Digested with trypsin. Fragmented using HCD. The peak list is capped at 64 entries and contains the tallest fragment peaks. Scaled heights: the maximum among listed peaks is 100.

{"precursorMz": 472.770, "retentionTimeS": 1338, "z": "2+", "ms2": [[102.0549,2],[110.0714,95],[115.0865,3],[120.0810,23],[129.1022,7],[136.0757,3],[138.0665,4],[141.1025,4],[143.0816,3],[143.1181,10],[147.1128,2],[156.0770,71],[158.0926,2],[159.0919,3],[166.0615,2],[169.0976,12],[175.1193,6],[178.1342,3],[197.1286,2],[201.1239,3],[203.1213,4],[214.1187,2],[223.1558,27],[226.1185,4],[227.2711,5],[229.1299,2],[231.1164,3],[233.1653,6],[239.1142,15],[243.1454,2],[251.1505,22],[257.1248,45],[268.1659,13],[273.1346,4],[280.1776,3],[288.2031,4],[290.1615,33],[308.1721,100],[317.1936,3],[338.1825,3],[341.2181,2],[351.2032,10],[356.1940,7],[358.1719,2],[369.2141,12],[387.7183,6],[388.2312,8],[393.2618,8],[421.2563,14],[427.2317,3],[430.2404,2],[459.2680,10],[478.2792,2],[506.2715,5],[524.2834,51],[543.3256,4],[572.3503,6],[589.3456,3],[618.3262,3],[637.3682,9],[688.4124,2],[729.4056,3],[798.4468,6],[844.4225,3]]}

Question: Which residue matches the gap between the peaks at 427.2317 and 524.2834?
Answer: A difference of 97.0517 is observed; it matches proline (P), residue mass 97.0528.

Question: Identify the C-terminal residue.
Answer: H = histidine.

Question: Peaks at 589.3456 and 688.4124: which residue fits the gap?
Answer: The gap equals 99.0668 and corresponds to valine (V), which has a residue mass of 99.0684.

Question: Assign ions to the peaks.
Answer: 308.1721 -> b3+, 110.0714 -> Imm-H, 156.0770 -> y1+, 524.2834 -> y5+, 257.1248 -> y2+, 290.1615 -> b3-H2O+, 223.1558 -> int. LH-CO, 251.1505 -> int. LH, 239.1142 -> y2-H2O+, 421.2563 -> b4+, 268.1659 -> int. PAV, 169.0976 -> int. PA, 369.2141 -> int. PAVT, 143.1181 -> a2+, 637.3682 -> y6+, 393.2618 -> a4+, 356.1940 -> y3+, 387.7183 -> y7++, 506.2715 -> y5-H2O+, 138.0665 -> y1-H2O+, 141.1025 -> int. PA-CO, 280.1776 -> a3+, 427.2317 -> y4+, 338.1825 -> y3-H2O+, 589.3456 -> b6+, 201.1239 -> int. VT, 688.4124 -> b7+, 214.1187 -> y4++

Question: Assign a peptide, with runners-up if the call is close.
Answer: GLHIPAVTH
Reliability: 0.99

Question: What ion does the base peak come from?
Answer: m/z 308.1721 = b3+; the first 3 residues (GLH), charge 1+.

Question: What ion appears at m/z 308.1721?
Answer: That peak, m/z 308.1721, is b3+: the first 3 residues (GLH), charge 1+.

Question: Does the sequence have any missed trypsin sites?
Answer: It has none.

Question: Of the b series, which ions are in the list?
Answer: b3, b4, b6 and b7.